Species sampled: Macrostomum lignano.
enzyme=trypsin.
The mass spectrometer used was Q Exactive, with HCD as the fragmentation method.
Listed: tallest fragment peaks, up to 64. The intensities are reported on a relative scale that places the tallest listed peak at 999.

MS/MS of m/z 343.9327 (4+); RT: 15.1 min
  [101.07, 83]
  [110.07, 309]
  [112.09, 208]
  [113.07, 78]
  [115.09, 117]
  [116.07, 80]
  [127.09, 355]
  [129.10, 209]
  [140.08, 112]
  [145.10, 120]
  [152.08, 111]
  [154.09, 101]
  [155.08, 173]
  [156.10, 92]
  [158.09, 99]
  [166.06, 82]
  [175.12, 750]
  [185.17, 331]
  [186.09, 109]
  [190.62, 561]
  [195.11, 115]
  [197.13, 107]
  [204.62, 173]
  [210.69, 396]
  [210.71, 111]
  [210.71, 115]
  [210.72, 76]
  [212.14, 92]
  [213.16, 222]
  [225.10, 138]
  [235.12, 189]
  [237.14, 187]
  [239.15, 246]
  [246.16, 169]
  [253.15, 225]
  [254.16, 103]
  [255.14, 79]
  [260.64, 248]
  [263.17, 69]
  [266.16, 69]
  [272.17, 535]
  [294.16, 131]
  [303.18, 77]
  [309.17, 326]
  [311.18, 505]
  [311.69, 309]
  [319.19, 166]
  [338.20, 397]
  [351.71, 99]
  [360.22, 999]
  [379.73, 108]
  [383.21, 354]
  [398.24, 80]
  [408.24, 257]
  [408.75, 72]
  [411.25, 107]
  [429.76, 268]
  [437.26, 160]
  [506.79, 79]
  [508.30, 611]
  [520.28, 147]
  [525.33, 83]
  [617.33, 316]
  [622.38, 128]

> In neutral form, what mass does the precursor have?
Evaluating 4 × (m/z − 1.00728) gives 1371.702 Da.

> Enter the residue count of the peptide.
Residue count: 13.

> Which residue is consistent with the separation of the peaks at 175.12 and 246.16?
The gap is 71.04, which matches alanine (A), residue mass 71.04.

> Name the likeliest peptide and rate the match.
IVGQADTAPHHAR
Assignment confidence: 0.99

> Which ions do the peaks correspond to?
101.07 -> imm(Q), 110.07 -> imm(H), 112.09 -> imm(R-NH3), 158.09 -> y1-NH3, 175.12 -> y1, 185.17 -> a2, 213.16 -> b2, 246.16 -> y2, 260.64 -> y4^2+, 309.17 -> y5^2+, 383.21 -> y3, 398.24 -> b4, 520.28 -> y4, 617.33 -> y5

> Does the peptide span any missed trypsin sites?
No, none.

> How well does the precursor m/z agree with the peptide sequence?
The theoretical m/z is 343.9325, which gives an error of +0.7 ppm.